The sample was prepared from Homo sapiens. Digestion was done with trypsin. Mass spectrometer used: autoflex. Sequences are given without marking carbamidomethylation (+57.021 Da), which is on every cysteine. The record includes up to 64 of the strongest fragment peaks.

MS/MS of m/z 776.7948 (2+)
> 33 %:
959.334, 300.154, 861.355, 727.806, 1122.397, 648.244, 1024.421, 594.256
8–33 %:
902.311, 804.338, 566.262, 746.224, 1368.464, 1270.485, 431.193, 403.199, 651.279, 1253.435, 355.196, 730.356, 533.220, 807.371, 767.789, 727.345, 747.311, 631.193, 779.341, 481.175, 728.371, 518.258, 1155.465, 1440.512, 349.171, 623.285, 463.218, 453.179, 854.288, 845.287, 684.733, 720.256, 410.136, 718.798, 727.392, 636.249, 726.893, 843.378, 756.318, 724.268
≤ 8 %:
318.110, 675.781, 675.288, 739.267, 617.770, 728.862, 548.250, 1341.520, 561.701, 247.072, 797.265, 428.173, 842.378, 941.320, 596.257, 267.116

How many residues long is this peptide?
14 residues.

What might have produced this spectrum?
LADMYGGVDS[Phospho]DKDS, 98%

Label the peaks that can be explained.
247.072 -> internal-DM | 300.154 -> b3 | 318.110 -> internal-ADM | 349.171 -> y3 | 403.199 -> a4 | 410.136 -> internal-DMY | 431.193 -> b4 | 481.175 -> internal-ADMY | 533.220 -> y5-H3PO4 | 561.701 -> y10(2+) | 566.262 -> a5 | 594.256 -> b5 | 617.770 -> b12-H3PO4(2+) | 623.285 -> a6 | 631.193 -> y5 | 648.244 -> y6-H3PO4 | 651.279 -> b6 | 675.288 -> b13-H3PO4(2+) | 684.733 -> y12(2+) | 720.256 -> y13(2+) | 724.268 -> b13(2+) | 727.806 -> parent-H3PO4(2+) | 746.224 -> y6 | 747.311 -> y7-H3PO4 | 767.789 -> parent-H2O(2+) | 804.338 -> y8-H3PO4 | 807.371 -> b8 | 845.287 -> y7 | 861.355 -> y9-H3PO4 | 902.311 -> y8 | 941.320 -> y9-H2O | 959.334 -> y9 | 1024.421 -> y10-H3PO4 | 1122.397 -> y10 | 1155.465 -> y11-H3PO4 | 1253.435 -> y11 | 1270.485 -> y12-H3PO4 | 1341.520 -> y13-H3PO4 | 1368.464 -> y12

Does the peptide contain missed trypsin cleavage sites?
Cleavage did not occur after K12; the total is 1.

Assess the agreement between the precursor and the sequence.
The m/z should be 776.7973 in theory, so the error is -3.2 ppm.

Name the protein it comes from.
Cadherin-6 (CDH6, P55285), residues 777 to 790.

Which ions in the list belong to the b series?
b3, b4, b5, b6, b8 and b13.